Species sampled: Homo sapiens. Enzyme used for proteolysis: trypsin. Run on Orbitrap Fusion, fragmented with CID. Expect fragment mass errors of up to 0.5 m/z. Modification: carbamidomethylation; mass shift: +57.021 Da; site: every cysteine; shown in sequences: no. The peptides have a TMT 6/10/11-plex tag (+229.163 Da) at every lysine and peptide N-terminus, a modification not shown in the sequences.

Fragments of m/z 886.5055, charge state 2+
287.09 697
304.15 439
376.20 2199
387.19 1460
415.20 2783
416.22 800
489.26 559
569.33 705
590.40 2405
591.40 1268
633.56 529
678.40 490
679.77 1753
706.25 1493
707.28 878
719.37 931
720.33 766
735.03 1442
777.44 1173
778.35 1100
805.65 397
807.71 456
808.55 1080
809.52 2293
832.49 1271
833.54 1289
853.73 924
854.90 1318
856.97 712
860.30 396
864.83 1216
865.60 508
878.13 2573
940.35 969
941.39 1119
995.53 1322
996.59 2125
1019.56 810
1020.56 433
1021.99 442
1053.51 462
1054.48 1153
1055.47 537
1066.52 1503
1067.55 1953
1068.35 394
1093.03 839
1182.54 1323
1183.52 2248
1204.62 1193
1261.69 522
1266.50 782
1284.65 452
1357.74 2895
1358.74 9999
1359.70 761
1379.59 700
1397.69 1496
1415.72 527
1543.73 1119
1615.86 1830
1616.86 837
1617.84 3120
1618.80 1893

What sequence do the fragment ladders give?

The neutral mass calculated from the precursor m/z 886.5055 and charge 2+ is 1770.996 Da.

The y ladder begins at 19.018 (water plus a proton) and is read from the C-terminus:
y1 376.20: +357.18 = K(+229.16)
y2 489.26: +113.06 = L/I
y3 590.40: +101.14 = T
y4 719.37: +128.97 = E
y5 832.49: +113.12 = L/I
y6 995.53: +163.04 = Y
y7 1066.52: +70.99 = A
y? 1357.74: +291.22 = perhaps C(+57.02) + M, or Q + Y (order unknown)
MH+ - last y ion: 414.26 = perhaps A + N, or G + Q, after taking off the terminal +229.16 (order unknown)

From the N-terminus, the b series, with one proton (1.007) as its origin:
b1 287.09: +286.08 = G with the terminal +229.16
b2 415.20: +128.11 = Q
b4 569.33: +154.13 = perhaps G + P (order unknown)
b5 706.25: +136.92 = H
b6 777.44: +71.19 = A
b7 940.35: +162.91 = Y
b8 1053.51: +113.16 = L/I
b9 1182.54: +129.03 = E
Subtract the last b ion from the whole peptide (MH+, less water): 571.45 = residues not identified by this step

These singly charged ions give only part of the sequence: GQ<154.13>HAYLETLK. L = Leu or Ile.

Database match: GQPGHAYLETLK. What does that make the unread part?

154.13 Da is PG, whose residues add up to 154.074.
The whole peptide comes to 1771.003 Da, against 1770.996 measured.

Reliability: 99%
Ions assigned:
ion	m/z
b1	287.09
y1	376.20
a2	387.19
b2	415.20
b2 iso1	416.22
y2	489.26
b4	569.33
y3	590.40
a5	678.40
b5	706.25
b5 iso1	707.28
y4	719.37
b6	777.44
y5	832.49
b7	940.35
y6	995.53
b8	1053.51
y7	1066.52
b9	1182.54
b10-NH3	1266.50
y10	1357.74
b11-NH3	1379.59